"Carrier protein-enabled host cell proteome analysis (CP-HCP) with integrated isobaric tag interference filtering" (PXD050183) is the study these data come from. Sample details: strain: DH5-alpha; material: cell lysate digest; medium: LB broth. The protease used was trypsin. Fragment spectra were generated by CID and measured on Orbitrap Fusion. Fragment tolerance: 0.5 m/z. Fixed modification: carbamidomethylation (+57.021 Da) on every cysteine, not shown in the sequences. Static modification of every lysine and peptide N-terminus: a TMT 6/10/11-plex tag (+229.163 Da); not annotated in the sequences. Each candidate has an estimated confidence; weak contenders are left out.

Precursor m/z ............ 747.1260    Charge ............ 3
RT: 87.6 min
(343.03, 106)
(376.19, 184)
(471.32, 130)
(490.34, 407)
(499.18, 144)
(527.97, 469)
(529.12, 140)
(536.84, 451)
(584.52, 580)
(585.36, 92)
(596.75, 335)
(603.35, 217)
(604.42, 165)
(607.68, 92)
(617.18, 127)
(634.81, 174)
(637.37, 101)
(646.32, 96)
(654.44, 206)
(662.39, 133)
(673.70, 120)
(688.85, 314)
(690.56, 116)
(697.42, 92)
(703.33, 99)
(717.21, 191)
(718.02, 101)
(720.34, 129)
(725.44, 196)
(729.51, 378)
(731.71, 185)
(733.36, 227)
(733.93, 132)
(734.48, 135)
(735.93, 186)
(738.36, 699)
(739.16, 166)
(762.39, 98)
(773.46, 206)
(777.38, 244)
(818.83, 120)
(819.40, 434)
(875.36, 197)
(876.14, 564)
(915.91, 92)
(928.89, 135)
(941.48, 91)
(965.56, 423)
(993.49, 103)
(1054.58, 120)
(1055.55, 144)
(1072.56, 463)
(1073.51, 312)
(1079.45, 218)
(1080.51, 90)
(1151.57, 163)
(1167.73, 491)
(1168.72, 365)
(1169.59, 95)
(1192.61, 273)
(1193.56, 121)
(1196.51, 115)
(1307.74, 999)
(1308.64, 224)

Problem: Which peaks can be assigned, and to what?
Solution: y1 at 376.19, y2 at 490.34, y3 at 603.35, y5 at 773.46, y8 at 1072.56, y8 2+ at 536.84, b7 at 941.48, b8 at 1054.58, b8 2+ at 527.97, b9 at 1167.73, b9 2+ at 584.52, b12 2+ at 733.93, b14 2+ at 819.40, y8-NH3 at 1055.55, y8 isotope at 1073.51, b9 isotope at 1168.72

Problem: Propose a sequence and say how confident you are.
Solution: IIDGAELLIPMAGLINK
Estimated probability: 99%

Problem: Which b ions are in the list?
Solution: b7, b8, b9, b12 and b14.

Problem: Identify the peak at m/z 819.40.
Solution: The ion b14 2+ gives the peak at m/z 819.40; it corresponds to the first 14 residues (IIDGAELLIPMAGL), charge 2+.

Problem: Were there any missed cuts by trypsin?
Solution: No missed cleavages.

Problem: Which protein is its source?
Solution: Valine--tRNA ligase (valS, Q8XCB3), residues 869 to 885.